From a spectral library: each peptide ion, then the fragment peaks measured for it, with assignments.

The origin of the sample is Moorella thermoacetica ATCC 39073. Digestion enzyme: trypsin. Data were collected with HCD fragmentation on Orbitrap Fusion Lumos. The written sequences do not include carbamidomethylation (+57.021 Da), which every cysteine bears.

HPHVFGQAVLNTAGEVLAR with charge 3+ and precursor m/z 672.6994
110.072 = 23 "imm. H"
120.081 = 17 "imm. F"
129.102 = 10
136.076 = 27
141.102 = 11
143.118 = 12 "internal-AV-CO"
147.112 = 9
157.133 = 9
169.097 = 13
171.112 = 11 "internal-AV"
175.119 = 37 "y1+"
178.249 = 27
185.164 = 10 "internal-VL-CO"
187.144 = 58
212.102 = 11
213.160 = 11 "internal-VL"
215.139 = 16
216.097 = 10 "internal-NT"
228.133 = 12 "internal-LN"
229.155 = 27
235.120 = 37 "b2+"
237.134 = 11 "internal-HV"
272.160 = 15
283.141 = 23
346.686 = 18
354.169 = 19 "b3-H2O+"
359.241 = 11 "y3+"
361.219 = 12
388.203 = 28
402.201 = 71 "b7++"
416.213 = 43
423.723 = 13
437.720 = 100 "b8++"
441.221 = 9
458.313 = 23 "y4+"
487.253 = 22 "b9++"
587.352 = 12 "y5+"
640.325 = 17
642.334 = 10 "b12-H2O++"
644.373 = 87 "y6+"
648.355 = 9
663.833 = 11
715.411 = 77 "y7+"
739.393 = 16
747.400 = 22
803.392 = 24 "b7+"
816.458 = 52 "y8+"
856.424 = 26 "b8-H2O+"
874.430 = 58 "b8+"
875.455 = 24
912.491 = 20 "y9-H2O+"
913.479 = 29 "y9-NH3+"
930.502 = 91 "y9+"
955.494 = 19 "b9-H2O+"
958.493 = 10
973.503 = 47 "b9+"
1025.569 = 14 "y10-H2O+"
1026.561 = 21 "y10-NH3+"
1043.586 = 55 "y10+"
1061.539 = 11
1068.578 = 11 "b10-H2O+"
1086.591 = 15 "b10+"
1128.596 = 19
1175.590 = 10
Confidence in the match: 0.99

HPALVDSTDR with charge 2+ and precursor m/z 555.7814
110.072 = 27 "imm. H"
129.102 = 1
141.102 = 5 "internal-PA-CO"
147.113 = 1
158.092 = 1 "y1-NH3+"
169.097 = 10 "internal-PA"
175.119 = 15 "y1+"
178.252 = 3
212.103 = 1
218.150 = 2
235.119 = 32 "b2+"
246.181 = 1
273.119 = 2 "y2-NH3+"
282.181 = 7 "internal-PAL"
283.177 = 5
288.146 = 19 "b3-H2O+"
306.157 = 2 "b3+"
311.171 = 8
327.204 = 1
339.166 = 2
353.256 = 2
381.249 = 2 "internal-PALV"
382.246 = 2
410.242 = 5
419.241 = 1 "b4+"
478.226 = 18 "y4+"
487.251 = 20 "y9++"
496.270 = 1
511.327 = 2
537.770 = 1
538.336 = 1
546.776 = 100 "prec-H2O++"
576.230 = 1 "y5-NH3+"
593.253 = 11 "y5+"
615.325 = 5 "b6-H2O+"
633.333 = 1 "b6+"
692.321 = 16 "y6+"
805.405 = 30 "y7+"
876.442 = 38 "y8+"
918.430 = 5 "b9-H2O+"
936.453 = 1
955.478 = 1 "y9-H2O+"
973.495 = 48 "y9+"
Confidence in the match: 0.99

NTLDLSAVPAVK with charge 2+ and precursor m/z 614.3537
110.072 = 22
120.081 = 19
129.103 = 25 "y1-H2O+"
136.076 = 43
147.113 = 18 "y1+"
169.097 = 15
169.134 = 16
173.129 = 13
175.120 = 31
178.240 = 32
182.081 = 19
185.129 = 13
188.103 = 22 "a2+"
197.129 = 23
198.087 = 14 "b2-H2O+"
199.181 = 15
201.124 = 13
215.139 = 23
216.098 = 38 "b2+"
219.149 = 16
227.175 = 14
244.166 = 31
254.151 = 15
268.164 = 26 "internal-AVP"
281.150 = 13
284.160 = 16
285.195 = 16
299.172 = 15
311.172 = 20 "b3-H2O+"
313.189 = 17
329.183 = 14 "b3+"
345.683 = 13
374.195 = 21
382.210 = 33
414.274 = 100 "y4+"
415.712 = 63
424.716 = 29
463.231 = 23
465.245 = 37
479.262 = 13
483.260 = 26
495.295 = 13
501.260 = 18
562.297 = 20
578.335 = 28
596.342 = 32
597.742 = 13
605.254 = 36
605.748 = 24
606.742 = 26
671.411 = 30 "y7+"
737.379 = 13
741.861 = 13
776.402 = 16
784.494 = 16 "y8+"
829.476 = 14
830.408 = 22
848.427 = 22
899.520 = 43 "y9+"
929.486 = 26
933.483 = 20
947.491 = 13
1002.521 = 13
1012.612 = 16 "y10+"
Confidence in the match: 0.99